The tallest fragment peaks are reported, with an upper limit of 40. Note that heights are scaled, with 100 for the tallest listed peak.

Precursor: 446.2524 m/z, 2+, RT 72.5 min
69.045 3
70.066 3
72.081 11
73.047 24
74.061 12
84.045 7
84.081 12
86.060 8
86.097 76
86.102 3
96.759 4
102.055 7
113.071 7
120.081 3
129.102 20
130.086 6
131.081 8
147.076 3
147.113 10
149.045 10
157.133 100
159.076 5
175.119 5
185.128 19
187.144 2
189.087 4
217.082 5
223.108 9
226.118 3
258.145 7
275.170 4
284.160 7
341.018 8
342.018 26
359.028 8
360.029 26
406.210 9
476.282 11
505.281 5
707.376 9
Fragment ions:
147.113	y1 +K
275.170	y2 +Q
406.210	y3 +M
505.281	y4 +V
707.376	y6 +TT
185.128	b2 +AI
129.102	y1-H2O
130.086	y1-NH3
258.145	y2-NH3
157.133	a2
72.081	immonium V
74.061	immonium T
84.045	immonium Q-NH3
84.081	immonium K-NH3
86.097	immonium L/I
Assignment: AITTVMQK [99%]
Modifications: none
Elemental formula: C38H70N10O12S
Error: +0.8 ppm
Share of listed intensity explained: 61%

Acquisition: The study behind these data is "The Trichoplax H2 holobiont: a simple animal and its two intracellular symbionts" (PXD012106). Material from Trichoplax sp. H2 was analysed. Conditions of this sample: material: whole animals. Protein cleavage by trypsin. The mass spectrometer used was Q Exactive, with HCD as the fragmentation method.